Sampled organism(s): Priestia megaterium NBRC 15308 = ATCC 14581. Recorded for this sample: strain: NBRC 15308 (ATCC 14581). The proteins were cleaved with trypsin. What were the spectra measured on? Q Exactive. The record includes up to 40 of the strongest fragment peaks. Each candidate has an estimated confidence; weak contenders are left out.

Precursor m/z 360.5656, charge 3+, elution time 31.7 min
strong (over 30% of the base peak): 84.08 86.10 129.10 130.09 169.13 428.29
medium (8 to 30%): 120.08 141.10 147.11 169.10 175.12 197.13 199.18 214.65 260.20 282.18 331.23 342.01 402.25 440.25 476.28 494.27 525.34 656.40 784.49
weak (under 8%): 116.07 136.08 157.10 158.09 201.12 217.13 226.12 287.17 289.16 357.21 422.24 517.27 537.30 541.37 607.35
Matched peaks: 147.11 = y1 +K, 260.20 = y2 +L, 331.23 = y3 +A, 428.29 = y4 +P, 214.65 = y4^2, 541.37 = y5 +L, 656.40 = y6 +D, 784.49 = y7 +K, 197.13 = b2 +VP, 129.10 = y1-H2O, 130.09 = y1-NH3, 169.13 = a2, 141.10 = internal PA-CO, 169.10 = internal PA, 282.18 = internal LPA, 357.21 = internal KDL, 440.25 = internal PVKD, 84.08 = imm. K-NH3, 86.10 = imm. L/I
First choice: VPVKDLPALK
Reliability: high
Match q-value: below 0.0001
Protein's organism: Priestia megaterium
Observed mass: 1078.675 Da